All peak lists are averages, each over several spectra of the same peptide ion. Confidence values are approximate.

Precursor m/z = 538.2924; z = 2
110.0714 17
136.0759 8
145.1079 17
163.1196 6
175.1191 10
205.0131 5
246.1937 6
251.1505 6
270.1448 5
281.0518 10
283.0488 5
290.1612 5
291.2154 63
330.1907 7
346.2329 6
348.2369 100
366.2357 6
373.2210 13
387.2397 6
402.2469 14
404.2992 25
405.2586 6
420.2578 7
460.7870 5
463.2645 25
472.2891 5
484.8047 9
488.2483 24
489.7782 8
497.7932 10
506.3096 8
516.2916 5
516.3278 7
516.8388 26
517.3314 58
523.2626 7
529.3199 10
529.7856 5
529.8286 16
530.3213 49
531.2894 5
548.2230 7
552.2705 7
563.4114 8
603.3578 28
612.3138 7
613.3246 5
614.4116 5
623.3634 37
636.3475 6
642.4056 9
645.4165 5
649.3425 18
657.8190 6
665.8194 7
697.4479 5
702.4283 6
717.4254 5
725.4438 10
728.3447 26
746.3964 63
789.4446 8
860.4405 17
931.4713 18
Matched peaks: y2 348.24, y5 746.40, y1 291.22, b5 728.34, y3 463.26, y4 649.34, y6 860.44, tag ion 145.11, b2 330.19, b4 613.32, precursor-NH3^2 529.79
Peptide call: (itraq4)-ANPWDGK(itraq4) (99%)
Chemical formula: C43[13C]6H74N12[15N]2O13
Share of listed intensity explained: 37%
Backbone bonds with an ion: 6 of 6
Stretches of unproven order: none

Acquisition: The origin of the sample is Plasmodium falciparum. Fragmentation technique: HCD.